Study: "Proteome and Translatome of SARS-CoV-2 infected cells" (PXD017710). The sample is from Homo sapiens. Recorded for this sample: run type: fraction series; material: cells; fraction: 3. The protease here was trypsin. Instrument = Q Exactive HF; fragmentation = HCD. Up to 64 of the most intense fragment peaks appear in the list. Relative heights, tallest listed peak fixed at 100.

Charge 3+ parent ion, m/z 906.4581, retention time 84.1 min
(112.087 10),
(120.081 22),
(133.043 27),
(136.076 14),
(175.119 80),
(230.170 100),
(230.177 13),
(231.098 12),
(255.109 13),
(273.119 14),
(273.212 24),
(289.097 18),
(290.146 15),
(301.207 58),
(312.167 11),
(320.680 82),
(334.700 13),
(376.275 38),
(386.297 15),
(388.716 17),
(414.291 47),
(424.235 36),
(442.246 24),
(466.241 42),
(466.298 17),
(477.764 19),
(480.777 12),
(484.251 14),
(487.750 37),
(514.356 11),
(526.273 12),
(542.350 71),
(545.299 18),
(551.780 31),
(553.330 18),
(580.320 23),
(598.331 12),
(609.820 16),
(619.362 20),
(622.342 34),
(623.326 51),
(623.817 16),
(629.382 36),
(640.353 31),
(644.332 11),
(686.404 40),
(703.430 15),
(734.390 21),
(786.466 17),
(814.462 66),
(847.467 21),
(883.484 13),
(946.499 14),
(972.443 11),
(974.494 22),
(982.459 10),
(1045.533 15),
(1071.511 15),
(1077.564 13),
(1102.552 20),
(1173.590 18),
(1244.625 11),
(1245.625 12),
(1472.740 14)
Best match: [TMT6plex]-ALQSGQC[Carbamidomethyl]AGAALDVFTEEPPRDR
Certainty: confident, 99%
Runners-up: -
Mods: a TMT 6/10/11-plex tag on the N-terminus and carbamidomethylation on C7; Molecular formula: C112[13C]4H186N33[15N]O39S; Theoretical neutral mass: 2716.3442 Da; Mass error: +3.1 ppm; Taxon: Homo sapiens; Observed mass: 2716.352 Da
Peak identities: 112.09: immonium R-NH3, 120.08: immonium F, 133.04: immonium C(cam), 175.12: y1, 230.17: whole tag, 231.10: TE internal, 273.12: y2-NH3, 273.21: a1, 289.10: QC[Carbamidomethyl] internal, 290.15: y2, 301.21: b1, 312.17: y5-NH3²⁺, 320.68: y5²⁺, 386.30: a2, 414.29: b2, 466.24: PPRD internal, 514.36: a3, 526.27: y4-NH3, 542.35: b3, 622.34: y5-H2O, 629.38: b4, 640.35: y5, 686.40: b5, 786.47: a6, 814.46: b6, 946.50: a7, 974.49: b7, 982.46: y8-NH3, 1045.53: b8, 1102.55: b9, 1173.59: b10, 1244.63: b11, 1245.63: y10, 1472.74: b13